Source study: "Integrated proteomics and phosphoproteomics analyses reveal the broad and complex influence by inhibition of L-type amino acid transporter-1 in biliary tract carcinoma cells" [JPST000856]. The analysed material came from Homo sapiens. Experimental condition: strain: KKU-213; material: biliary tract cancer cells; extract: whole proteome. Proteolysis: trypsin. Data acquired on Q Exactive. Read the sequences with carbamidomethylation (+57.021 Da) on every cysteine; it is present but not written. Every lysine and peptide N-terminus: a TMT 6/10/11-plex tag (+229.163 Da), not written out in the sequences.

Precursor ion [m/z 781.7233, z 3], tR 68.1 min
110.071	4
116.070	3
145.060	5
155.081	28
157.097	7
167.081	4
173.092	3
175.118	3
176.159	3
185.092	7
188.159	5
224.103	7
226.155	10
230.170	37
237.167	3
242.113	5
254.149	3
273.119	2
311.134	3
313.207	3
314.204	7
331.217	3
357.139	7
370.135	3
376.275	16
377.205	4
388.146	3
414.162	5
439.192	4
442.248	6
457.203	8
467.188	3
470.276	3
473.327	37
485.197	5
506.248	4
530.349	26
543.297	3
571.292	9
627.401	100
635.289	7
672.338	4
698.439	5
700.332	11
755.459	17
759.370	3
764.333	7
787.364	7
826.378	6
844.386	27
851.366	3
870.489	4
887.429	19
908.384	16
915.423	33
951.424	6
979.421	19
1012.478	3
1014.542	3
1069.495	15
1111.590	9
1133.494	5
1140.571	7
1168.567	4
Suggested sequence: M(+15.99)EEESGAPGVPSGN(+0.98)GAPGPK
Reliability: 99%
Modified residues: oxidation on M1 and deamidation on N14
Elemental formula: C93[13C]8H161N23[15N]2O36S
Monoisotopic mass: 2342.1466 Da
Precursor mass error: +0.6 ppm
Explained intensity: 83%
From protein: Heterogeneous nuclear ribonucleoprotein M (HNRNPM, P52272)
Protein's organism: Homo sapiens
Observed mass: 2342.148 Da
Order taken from the database: P8-G9, S12-G13
Peak labels: 627.401 [y(4)] | 473.327 [y(2)] | 230.170 [tag ion] | 915.423 [b(7)-CH4SO] | 155.081 [internal-PG] | 844.386 [b(6)-CH4SO] | 530.349 [y(3)] | 979.421 [b(7)] | 755.459 [y(6)] | 376.275 [y(1)] | 908.384 [b(6)] | 1069.495 [b(9)-CH4SO] | 700.332 [b(4)-CH4SO] | 1111.590 [y(10)] | 571.292 [b(3)-CH4SO] | 357.139 [internal-PSGN(+0.98)] | 787.364 [b(5)-CH4SO] | 635.289 [b(3)] | 157.097 [internal-GV] | 185.092 [internal-PS] | 764.333 [b(4)] | 224.103 [internal-PSG-H2O] | 314.204 [y(4) 2+] | 442.248 [b(2)-CH4SO] | 951.424 [a(7)] | 242.113 [internal-PSG] | 1133.494 [b(9)] | 414.162 [internal-PSGN(+0.98)G] | 698.439 [y(5)] | 485.197 [internal-PSGN(+0.98)GA] | 145.060 [internal-SG] | 506.248 [b(2)] | 870.489 [y(7)] | 1168.567 [b(10)-CH4SO] | 167.081 [internal-PS-H2O] | 377.205 [b(1)] | 1014.542 [y(9)] | 237.167 [y(2) 2+] | 1012.478 [b(8)-CH4SO] | 254.149 [internal-PGV] | 851.366 [b(5)]